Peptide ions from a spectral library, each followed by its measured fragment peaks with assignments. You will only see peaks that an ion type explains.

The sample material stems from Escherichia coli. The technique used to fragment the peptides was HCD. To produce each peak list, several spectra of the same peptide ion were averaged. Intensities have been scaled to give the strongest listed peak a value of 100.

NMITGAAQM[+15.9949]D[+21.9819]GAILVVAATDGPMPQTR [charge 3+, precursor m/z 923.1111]
101.071;9 (Imm-Q)
104.053;9 (Imm-M)
143.118;15 (internal VA-CO)
171.113;21 (internal VA)
175.119;44 (y1)
185.165;10 (internal LV-CO)
187.145;7 (internal IT-CO)
197.129;10 (internal IT-H2O)
199.181;9 (internal IL-CO)
213.161;10 (internal LV)
215.139;15 (internal IT)
218.096;74 (a2)
226.119;13 (internal PQ)
227.176;8 (internal IL)
246.091;67 (b2)
359.175;27 (b3)
484.252;24 (y4-NH3)
501.279;38 (y4)
729.373;13 (y6)
786.393;100 (y7)
901.423;16 (y8)
1002.470;18 (y9)
1073.506;19 (y10)
1144.542;24 (y11)
1199.479;15 (b12)
1243.614;17 (y12)
P(correct): 85%
Runners-up: NM[+15.9949]ITGAAQMDGAILVVAATDGPMPQTR plus a sodium ion in place of a proton (+21.982 Da), site not determined | 10%

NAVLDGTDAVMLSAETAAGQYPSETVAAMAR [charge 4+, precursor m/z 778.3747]
101.071;9 (Imm-Q)
102.055;4 (Imm-E)
104.053;14 (Imm-M)
129.066;5 (internal AG)
136.076;28 (Imm-Y)
157.097;5 (internal PS-CO)
158.092;18 (a2)
169.061;5 (b2-NH3)
175.119;10 (y1)
185.092;7 (internal PS)
186.087;36 (b2)
246.156;6 (y2)
257.125;11 (internal AGQ)
257.160;7 (a3)
268.128;6 (b3-NH3)
285.156;54 (b3)
377.196;9 (y3)
398.240;8 (b4)
415.184;4 (internal PSET)
420.188;5 (internal AGQY)
448.233;16 (y4)
507.757;5 (y10-H2O++)
516.761;30 (y10++)
519.271;39 (y5)
598.293;14 (y11++)
618.342;13 (y6)
653.322;5 (b7-H2O)
654.310;4 (b7-NH3)
671.335;6 (b7)
719.386;21 (y7)
786.356;7 (b8)
839.396;5 (b9-H2O)
840.380;5 (b9-NH3)
848.429;11 (y8)
857.397;11 (b9)
935.466;17 (y9)
938.456;6 (b10-H2O)
939.445;6 (b10-NH3)
956.468;18 (b10)
1014.501;10 (y10-H2O)
1032.514;100 (y10)
1087.512;10 (b11)
1195.576;20 (y11)
1380.667;7 (y13)
1381.661;7 (y13 13C)
P(correct): 99%

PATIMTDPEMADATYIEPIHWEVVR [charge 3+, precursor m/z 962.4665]
215.139;14 (internal TI)
242.150;8 (a3)
252.134;31 (b3-H2O)
270.145;64 (b3)
342.129;19 (internal DPE)
355.234;21 (a4)
358.142;8 (internal PEM)
365.219;24 (b4-H2O)
373.256;8 (y3)
383.229;31 (b4)
413.222;9 (y6++)
502.299;10 (y4)
514.269;15 (b5)
518.293;13 (y8++)
597.308;10 (b6-H2O)
615.321;11 (b6)
688.378;25 (y5)
712.332;11 (b7-H2O)
730.346;32 (b7)
825.440;26 (y6)
956.443;16 (b9)
1035.573;100 (y8)
1069.521;8 (y18-H2O++)
1078.528;39 (y18++)
1164.614;65 (y9)
1186.566;10 (y20++)
1252.095;11 (y21++)
1277.702;41 (y10)
1427.619;10 (b14-H2O)
1440.766;30 (y11)
1541.808;23 (y12)
1612.850;15 (y13)
1727.875;14 (y14)
1798.915;12 (y15)
P(correct): 99%

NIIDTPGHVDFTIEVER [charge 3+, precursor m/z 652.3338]
110.071;18 (Imm-H)
120.080;20 (Imm-F)
175.117;18 (y1)
200.137;100 (a2)
228.132;33 (b2)
292.135;13 (internal PGH)
532.272;14 (y4)
622.808;16 (y10++)
623.321;19 (y10++ 13C)
691.335;10 (y12-NH3++)
699.846;36 (y12++)
700.346;37 (y12++ 13C)
700.860;22 (y12++ 13C2)
750.376;19 (y13++)
864.428;25 (y15++)
1008.485;54 (y8)
1107.561;28 (y9)
1192.561;27 (b11-NH3)
P(correct): 99%

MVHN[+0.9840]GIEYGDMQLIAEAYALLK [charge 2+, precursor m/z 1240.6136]
253.095;26 (internal HN[+0.9840])
260.199;37 (y2)
272.126;11 (internal AEA)
350.167;22 (b3-H2O)
368.178;100 (b3)
373.284;30 (y3)
423.200;11 (internal HN[+0.9840]GI)
444.321;31 (y4)
483.205;31 (b4)
540.227;17 (b5)
607.388;25 (y5)
625.315;11 (a6)
653.310;29 (b6)
678.424;30 (y6)
688.787;13 (b12++)
745.330;27 (b13++)
782.354;37 (b7)
801.873;15 (b14++)
807.469;19 (y7)
878.505;45 (y8)
901.914;17 (b16++)
937.432;19 (b17++)
945.419;23 (b8)
991.592;19 (y9)
1104.686;14 (y10)
1116.569;14 (y20-H2O++)
1117.473;27 (b10)
1125.575;60 (y20++)
1126.068;92 (y20++ 13C)
1231.625;17 (p-H2O++)
1248.510;11 (b11)
1363.773;22 (y12)
1376.576;20 (b12)
1478.800;9 (y13)
1489.658;29 (b13)
1535.827;31 (y14)
1602.743;32 (b14)
1673.780;15 (b15)
1698.892;26 (y15)
1802.826;13 (b16)
1827.940;22 (y16)
1873.874;12 (b17)
1998.042;24 (y18)
1999.043;32 (y18 13C)
2036.919;9 (b18)
2107.954;11 (b19)
2113.065;32 (y19)
2114.076;45 (y19 13C)
P(correct): 99%